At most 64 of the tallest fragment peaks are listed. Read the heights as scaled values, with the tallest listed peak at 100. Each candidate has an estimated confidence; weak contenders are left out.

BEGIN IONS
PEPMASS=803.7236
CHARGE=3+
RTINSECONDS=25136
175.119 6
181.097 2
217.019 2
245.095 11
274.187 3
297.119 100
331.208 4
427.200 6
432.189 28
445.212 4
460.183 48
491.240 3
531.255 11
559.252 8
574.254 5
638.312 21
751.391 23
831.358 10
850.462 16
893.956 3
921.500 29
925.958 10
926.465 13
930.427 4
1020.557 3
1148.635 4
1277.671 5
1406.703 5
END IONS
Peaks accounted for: 175.119: y1 +R, 274.187: y2 +V, 331.208: y3 +G, 491.240: y4 +C(+57.02), 638.312: y5 +F, 751.391: y6 +I, 850.462: y7 +V, 921.500: y8 +A, 1020.557: y9 +V, 1148.635: y10 +Q, 1277.671: y11 +E, 1406.703: y12 +E, 925.958: y16^2+, 297.119: b3 +(-17.03)-QGQ, 460.183: b4 +Y, 559.252: b5 +V, 893.956: y16-CH4SO^2+, 432.189: a4, 531.255: a5, 245.095: internal PM(+15.99), 445.212: internal PM(+15.99)SI, 574.254: internal PM(+15.99)SIE, 926.465: y16^2+ iso1
Proposed peptides:
#1 (-17.03)-QGQYVPM(+15.99)SIEEQVAVIFC(+57.02)GVR, 99%
Modifications: cyclisation to pyroglutamate on the N-terminus, oxidation on M7 and carbamidomethylation on C18
Elemental formula: C106H165N27O33S2
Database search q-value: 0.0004
Order not fixed by the main ion series: Q1-Q3, P6-I9

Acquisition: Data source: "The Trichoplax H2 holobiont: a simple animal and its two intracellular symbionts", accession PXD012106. The sample derives from Trichoplax sp. H2. Protease for the digest: trypsin. Recorded with HCD fragmentation (instrument: Q Exactive).